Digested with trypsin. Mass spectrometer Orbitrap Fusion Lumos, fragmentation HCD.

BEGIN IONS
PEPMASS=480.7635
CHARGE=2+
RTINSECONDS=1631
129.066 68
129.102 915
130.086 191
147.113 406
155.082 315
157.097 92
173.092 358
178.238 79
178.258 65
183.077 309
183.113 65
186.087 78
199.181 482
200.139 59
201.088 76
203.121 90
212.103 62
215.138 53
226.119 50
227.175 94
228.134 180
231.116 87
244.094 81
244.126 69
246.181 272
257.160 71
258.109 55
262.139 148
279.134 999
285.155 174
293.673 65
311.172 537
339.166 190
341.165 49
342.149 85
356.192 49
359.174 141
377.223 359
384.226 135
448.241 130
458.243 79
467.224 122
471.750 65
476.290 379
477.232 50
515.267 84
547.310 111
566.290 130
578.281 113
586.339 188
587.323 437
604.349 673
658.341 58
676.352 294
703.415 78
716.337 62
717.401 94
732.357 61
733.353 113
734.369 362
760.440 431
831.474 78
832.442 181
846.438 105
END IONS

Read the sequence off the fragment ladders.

Neutral precursor mass: 959.512 Da, from m/z 480.7635 at charge 2+.

Stepping through the y ions from the C-terminus, beginning from water plus a proton (19.018):
y1 147.113: +128.095 = K
y2 246.181: +99.068 = V
y3 377.223: +131.042 = M
y4 476.290: +99.067 = V
y5 604.349: +128.059 = Q
y6 703.415: +99.066 = V
y7 760.440: +57.025 = G
y8 831.474: +71.034 = A
Beyond the last y ion, up to the whole peptide (MH+): 129.05 = E

In the b series, reading runs from the N-terminus and begins at a proton (1.007):
b2 201.088: +200.081 = perhaps A + E (order unknown)
b3 258.109: +57.021 = G

The matching peptide is EAGVQVMVK; 959.511 Da is its calculated mass.

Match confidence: high, 99%
Matched peaks: y1-18 (129.102), y5 (604.349), y5-17 (587.323), y7 (760.440), y1 (147.113), y4 (476.290), y3 (377.223), a2 (173.092), b2-18 (183.077), y2 (246.181), y1-17 (130.086), b4-18 (339.166), int. AGV (228.134), int. GVQ (285.155), int. QVM (359.174), int. GVQV (384.226), b6-18 (566.290), b5-18 (467.224), int. VQVM (458.243), y8 (831.474), y6 (703.415), b2 (201.088), b3 (258.109), int. AGVQ (356.192)